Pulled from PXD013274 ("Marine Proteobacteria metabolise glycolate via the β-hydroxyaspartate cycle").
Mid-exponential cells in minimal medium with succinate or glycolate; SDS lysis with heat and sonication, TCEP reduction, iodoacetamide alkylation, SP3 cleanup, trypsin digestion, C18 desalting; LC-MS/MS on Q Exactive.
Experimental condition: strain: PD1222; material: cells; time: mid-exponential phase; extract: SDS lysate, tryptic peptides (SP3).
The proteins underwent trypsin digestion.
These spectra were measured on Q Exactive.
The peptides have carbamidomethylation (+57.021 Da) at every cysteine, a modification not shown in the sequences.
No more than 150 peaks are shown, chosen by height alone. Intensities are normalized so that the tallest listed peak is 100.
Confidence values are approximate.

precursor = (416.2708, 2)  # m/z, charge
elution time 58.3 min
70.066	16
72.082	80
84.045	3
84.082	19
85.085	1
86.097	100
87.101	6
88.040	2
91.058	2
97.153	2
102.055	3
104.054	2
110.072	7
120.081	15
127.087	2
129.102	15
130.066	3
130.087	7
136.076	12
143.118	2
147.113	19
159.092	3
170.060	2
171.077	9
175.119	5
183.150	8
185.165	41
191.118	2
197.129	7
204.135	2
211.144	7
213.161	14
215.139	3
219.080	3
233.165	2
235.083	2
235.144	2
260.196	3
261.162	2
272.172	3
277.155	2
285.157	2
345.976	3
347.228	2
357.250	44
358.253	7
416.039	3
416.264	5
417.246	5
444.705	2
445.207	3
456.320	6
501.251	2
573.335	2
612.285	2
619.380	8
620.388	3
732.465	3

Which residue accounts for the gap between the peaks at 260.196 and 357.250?
The spacing of 97.054 matches proline (P), whose residue mass is 97.053.

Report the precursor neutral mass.
It is 830.527 Da, since (m/z − 1.00728) × 2 gives that value.

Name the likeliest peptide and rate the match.
1. VLYVPIK (high)

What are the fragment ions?
Imm-P 70.066
Imm-V 72.082
Imm-K-17 84.082
Imm-K-17 M+1 85.085
Imm-L/I 86.097
Imm-L/I M+1 87.101
y1-18 129.102
y1-17 130.087
Imm-Y 136.076
y1 147.113
int(PI-28) 183.150
a2 185.165
int(VP) 197.129
int(PI) 211.144
b2 213.161
y2 260.196
int(LY) 277.155
y3 357.250
y3 M+1 358.253
y4 456.320
y5 619.380
y5 M+1 620.388
y6 732.465

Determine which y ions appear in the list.
y1, y2, y3, y4, y5 and y6.

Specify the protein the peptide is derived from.
Lysine--tRNA ligase (lysS, A1B1N2), residues 196 to 202.

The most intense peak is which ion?
The peak at m/z 86.097 comes from Imm-L/I, that is, the immonium ion of leucine or isoleucine.